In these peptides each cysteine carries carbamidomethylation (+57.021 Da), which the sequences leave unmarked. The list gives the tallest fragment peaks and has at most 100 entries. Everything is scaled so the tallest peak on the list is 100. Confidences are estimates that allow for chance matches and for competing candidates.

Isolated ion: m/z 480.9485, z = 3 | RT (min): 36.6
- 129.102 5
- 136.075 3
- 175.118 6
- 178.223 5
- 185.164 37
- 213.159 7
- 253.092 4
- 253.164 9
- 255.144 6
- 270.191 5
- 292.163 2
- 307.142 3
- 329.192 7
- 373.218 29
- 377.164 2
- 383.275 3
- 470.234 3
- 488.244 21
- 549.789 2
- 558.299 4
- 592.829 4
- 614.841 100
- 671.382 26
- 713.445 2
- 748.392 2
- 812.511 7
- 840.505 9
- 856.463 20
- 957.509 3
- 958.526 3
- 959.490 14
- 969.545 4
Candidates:
1. VILRPNFIDTPR: very strong
Precursor error: -0.8 ppm | Intensity explained: 79% | Taxon: Mycolicibacterium smegmatis | Neutral mass: 1439.824 Da | Order taken from the database: P5-N6, T10-P11
Ion assignments: {"175.12": "y_1", "185.16": "a_2", "213.16": "b_2", "255.14": "y_2-NH3", "270.19": "internal-LR", "292.16": "y_5-H2O++", "373.22": "y_3", "383.28": "internal-ILR", "470.23": "y_4-H2O", "488.24": "y_4", "549.79": "y_9-NH3++", "558.30": "y_9++", "614.84": "y_10++", "671.38": "y_11++", "748.39": "y_6", "812.51": "a_7", "840.51": "b_7", "959.49": "y_8"}

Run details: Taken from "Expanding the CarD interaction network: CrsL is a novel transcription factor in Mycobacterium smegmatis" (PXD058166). The sample is from Mycolicibacterium smegmatis. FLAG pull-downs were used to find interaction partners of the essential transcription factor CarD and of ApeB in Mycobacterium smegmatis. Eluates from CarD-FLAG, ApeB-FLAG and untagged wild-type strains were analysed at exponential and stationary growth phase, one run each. Conditions of this sample: material: cells; genotype: CarD-FLAG; treatment: anhydrotetracycline induction; dose: 1 ng/mL anhydrotetracycline; time: stationary phase (24 h); medium: Middlebrook 7H9 with 0.2% glycerol and 0.05% Tween 80; extract: anti-FLAG immunoprecipitation eluate. Proteins were digested with trypsin. Which instrument and fragmentation? Orbitrap Fusion Lumos and HCD.